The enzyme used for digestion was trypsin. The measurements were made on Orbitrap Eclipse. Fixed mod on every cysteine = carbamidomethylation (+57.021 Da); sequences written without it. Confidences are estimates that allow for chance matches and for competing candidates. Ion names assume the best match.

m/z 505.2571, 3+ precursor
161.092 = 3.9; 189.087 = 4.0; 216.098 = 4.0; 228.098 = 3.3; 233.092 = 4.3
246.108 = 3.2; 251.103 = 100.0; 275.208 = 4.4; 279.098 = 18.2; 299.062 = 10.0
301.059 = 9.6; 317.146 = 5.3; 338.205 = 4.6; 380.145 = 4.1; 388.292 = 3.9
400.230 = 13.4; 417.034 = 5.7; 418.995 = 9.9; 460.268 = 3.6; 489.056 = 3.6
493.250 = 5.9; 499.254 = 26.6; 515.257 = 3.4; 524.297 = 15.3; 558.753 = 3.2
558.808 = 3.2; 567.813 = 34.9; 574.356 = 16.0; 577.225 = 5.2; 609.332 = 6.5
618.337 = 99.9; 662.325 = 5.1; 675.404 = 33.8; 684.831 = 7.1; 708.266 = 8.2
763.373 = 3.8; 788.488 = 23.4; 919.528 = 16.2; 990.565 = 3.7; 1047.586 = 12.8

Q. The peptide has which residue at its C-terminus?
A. Lysine, K.

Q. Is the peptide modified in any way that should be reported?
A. None to report.

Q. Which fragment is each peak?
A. y2 +KK (275.208) | y3 +L (388.292) | y5 +GE (574.356) | y6 +T (675.404) | y6^2 (338.205) | y7 +L (788.488) | y8 +M (919.528) | y8^2 (460.268) | y9 +A (990.565) | y10 +G (1047.586) | y10^2 (524.297) | y11^2 +S (567.813) | y12^2 +T (618.337) | b2 +DY (279.098) | b3 +T (380.145) | y11-H2O^2 (558.808) | y12-H2O^2 (609.332) | b6-H2O (577.225) | b7-H2O (708.266) | a2 (251.103) | prec-H2O^3 (499.254) | TS-CO internal (161.092) | TS internal (189.087) | SGA internal (216.098) | TSG-H2O internal (228.098) | TSG internal (246.108) | TSGA internal (317.146)

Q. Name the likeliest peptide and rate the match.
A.
1. DYTSGAMLTGELKK (confidence 99%)

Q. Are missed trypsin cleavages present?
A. Missed cleavages: 1; C-terminal to K13.

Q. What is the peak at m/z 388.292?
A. What appears at m/z 388.292 is y3, namely the last 3 residues (LKK), charge 1+.

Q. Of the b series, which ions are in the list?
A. b2 and b3.